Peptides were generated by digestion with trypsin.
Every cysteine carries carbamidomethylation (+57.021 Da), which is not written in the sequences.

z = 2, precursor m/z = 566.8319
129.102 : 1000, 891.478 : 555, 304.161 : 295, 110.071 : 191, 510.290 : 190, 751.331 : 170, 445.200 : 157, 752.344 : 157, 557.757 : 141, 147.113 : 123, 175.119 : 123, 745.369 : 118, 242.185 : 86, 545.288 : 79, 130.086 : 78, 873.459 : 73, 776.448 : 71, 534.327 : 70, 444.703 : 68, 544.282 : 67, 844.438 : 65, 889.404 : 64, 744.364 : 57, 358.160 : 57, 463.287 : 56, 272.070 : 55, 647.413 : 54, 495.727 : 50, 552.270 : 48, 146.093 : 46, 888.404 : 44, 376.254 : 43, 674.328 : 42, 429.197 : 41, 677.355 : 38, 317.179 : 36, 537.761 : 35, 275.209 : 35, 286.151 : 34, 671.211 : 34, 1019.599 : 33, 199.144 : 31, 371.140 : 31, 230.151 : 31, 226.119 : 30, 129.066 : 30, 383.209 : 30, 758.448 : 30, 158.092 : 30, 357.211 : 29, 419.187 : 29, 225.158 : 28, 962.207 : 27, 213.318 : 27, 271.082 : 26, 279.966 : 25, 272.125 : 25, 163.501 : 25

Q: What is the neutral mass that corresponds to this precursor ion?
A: It is 1131.649 Da, since (m/z − 1.00728) × 2 gives that value.

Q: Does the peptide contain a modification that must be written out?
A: No, none to report.

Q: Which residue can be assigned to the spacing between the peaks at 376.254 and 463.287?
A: The peaks are 87.033 apart, matching serine (S) with residue mass 87.032.

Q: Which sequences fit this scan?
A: LKDELASTKK
Assignment confidence: very strong

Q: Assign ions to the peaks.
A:
129.102	y1-H2O+
130.086	y1-NH3+
147.113	y1+
225.158	b2-NH3+
242.185	b2+
275.209	y2+
357.211	b3+
358.160	internal DEL
376.254	y3+
429.197	internal DELA
463.287	y4+
510.290	y9++
534.327	y5+
647.413	y6+
758.448	y7-H2O+
776.448	y7+
873.459	y8-H2O+
891.478	y8+